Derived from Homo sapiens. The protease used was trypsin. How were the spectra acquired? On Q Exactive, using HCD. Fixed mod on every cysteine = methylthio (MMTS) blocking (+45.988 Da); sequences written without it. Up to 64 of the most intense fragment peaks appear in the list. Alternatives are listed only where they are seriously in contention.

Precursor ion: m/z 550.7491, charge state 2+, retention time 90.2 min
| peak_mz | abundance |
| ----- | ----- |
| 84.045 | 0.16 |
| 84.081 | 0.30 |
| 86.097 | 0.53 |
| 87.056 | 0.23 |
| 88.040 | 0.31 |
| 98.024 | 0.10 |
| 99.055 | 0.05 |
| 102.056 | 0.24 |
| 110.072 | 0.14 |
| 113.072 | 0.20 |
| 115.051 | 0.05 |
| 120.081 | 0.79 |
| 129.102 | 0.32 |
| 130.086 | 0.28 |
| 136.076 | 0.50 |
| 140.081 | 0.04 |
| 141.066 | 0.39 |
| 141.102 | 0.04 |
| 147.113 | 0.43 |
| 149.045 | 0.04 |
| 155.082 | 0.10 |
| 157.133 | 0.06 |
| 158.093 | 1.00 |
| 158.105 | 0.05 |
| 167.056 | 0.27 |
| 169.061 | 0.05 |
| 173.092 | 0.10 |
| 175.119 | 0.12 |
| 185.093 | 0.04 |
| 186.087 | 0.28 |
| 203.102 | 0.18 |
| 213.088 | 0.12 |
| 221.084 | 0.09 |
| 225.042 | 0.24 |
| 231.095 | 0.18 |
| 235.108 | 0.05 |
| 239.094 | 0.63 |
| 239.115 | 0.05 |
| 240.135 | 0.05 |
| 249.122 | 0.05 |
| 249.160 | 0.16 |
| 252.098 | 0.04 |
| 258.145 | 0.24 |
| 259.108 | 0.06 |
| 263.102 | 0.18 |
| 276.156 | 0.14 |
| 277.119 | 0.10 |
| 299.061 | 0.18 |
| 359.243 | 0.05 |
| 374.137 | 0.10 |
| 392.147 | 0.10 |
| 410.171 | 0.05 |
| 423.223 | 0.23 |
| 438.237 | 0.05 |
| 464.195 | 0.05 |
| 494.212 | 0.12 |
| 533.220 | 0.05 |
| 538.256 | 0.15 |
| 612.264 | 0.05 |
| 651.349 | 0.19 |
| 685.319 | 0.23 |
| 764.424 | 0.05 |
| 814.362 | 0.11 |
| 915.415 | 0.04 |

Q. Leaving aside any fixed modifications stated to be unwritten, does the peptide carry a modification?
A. Nope.

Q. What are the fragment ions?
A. 147.113 y(1); 276.156 y(2); 423.223 y(3); 538.256 y(4); 685.319 y(5); 814.362 y(6); 915.415 y(7); 186.087 b(2); 129.102 y(1)-18; 130.086 y(1)-17; 258.145 y(2)-18; 169.061 b(2)-17; 87.056 a(1); 158.093 a(2); 374.137 EFD-18 internal; 392.147 EFD internal; 410.171 FDF internal; 84.045 Imm-E-18; 84.081 Imm-K-17; 88.040 Imm-D; 102.056 Imm-E; 120.081 Imm-F

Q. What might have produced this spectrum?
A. {"NATEFDFEK": 0.99}

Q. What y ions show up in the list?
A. y1, y2, y3, y4, y5, y6 and y7.

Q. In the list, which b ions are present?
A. b2.

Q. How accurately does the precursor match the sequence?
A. m/z (calc) = 550.7484; error = +1.3 ppm.